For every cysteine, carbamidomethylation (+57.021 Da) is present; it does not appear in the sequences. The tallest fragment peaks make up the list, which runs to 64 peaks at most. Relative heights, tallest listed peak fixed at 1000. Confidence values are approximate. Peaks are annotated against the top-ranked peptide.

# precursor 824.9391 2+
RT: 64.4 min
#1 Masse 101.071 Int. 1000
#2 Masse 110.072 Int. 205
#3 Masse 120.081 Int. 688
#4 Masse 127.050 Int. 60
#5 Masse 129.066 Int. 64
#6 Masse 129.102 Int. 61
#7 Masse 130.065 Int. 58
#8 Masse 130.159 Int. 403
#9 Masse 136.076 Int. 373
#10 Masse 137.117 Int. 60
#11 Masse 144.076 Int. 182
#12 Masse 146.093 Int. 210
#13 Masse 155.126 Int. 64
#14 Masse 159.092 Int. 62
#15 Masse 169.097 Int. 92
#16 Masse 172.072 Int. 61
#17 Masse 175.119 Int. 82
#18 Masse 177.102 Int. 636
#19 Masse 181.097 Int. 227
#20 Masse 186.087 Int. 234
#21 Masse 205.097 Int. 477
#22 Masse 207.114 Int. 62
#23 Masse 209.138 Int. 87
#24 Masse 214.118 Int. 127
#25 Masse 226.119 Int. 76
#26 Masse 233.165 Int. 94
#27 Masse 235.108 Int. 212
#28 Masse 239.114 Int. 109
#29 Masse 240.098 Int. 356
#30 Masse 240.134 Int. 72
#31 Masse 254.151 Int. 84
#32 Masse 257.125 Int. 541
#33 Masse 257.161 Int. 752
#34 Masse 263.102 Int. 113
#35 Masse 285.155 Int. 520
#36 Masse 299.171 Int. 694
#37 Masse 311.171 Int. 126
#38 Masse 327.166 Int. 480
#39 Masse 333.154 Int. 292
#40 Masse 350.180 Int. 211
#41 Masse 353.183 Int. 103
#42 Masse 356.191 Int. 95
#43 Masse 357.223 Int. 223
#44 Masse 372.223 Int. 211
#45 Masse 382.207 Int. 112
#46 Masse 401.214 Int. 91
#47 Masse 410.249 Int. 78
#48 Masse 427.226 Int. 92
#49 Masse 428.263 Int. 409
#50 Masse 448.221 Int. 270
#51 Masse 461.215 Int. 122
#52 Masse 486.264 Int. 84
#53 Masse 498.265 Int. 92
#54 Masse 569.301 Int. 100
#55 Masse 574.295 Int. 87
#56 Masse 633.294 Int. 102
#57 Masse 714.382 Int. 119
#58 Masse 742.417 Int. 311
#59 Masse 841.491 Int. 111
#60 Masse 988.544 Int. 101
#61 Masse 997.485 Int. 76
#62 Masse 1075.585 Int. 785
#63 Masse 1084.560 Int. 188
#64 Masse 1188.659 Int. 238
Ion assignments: 155.126 -> y1+ +K(+8), 357.223 -> y3+ +TT, 428.263 -> y4+ +A, 742.417 -> y7+ +NSI, 841.491 -> y8+ +V, 988.544 -> y9+ +F, 1075.585 -> y10+ +S, 1188.659 -> y11+ +I, 205.097 -> b2+ +GF, 333.154 -> b3+ +Q, 461.215 -> b4+ +Q, 574.295 -> b5+ +I, 137.117 -> y1-H2O+, 410.249 -> y4-H2O+, 486.264 -> y9-NH3++, 714.382 -> y13-NH3++, 177.102 -> a2+, 448.221 -> int(SFVN), 101.071 -> immonium Q, 120.081 -> immonium F
ID: GFQQISFVNSIATTK(+8) (secure)
PTMs: a heavy SILAC label on K15
Monoisotopic mass: 1647.8712 Da
Precursor error: -4.6 ppm
Explained intensity: 42%
Backbone bonds with an ion: 10 of 14
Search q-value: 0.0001
Protein: DNA topoisomerase 2-beta (TOP2B, Q02880)
Position in protein: 328-342
Measured neutral mass: 1647.864 Da
Residues whose order the peaks leave open: G1-F2, N9-I11

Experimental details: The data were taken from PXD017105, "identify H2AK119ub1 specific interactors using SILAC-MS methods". The sample was prepared from Homo sapiens. Sample conditions: strain: HEK293T; material: nuclear extract pull-down; extract: mononucleosome pull-down, in-gel digest; bait: H2AK119ub1 mononucleosome and unmodified H2A mononucleosome mixed. Cleaved with trypsin. Instrument: Q Exactive, HCD.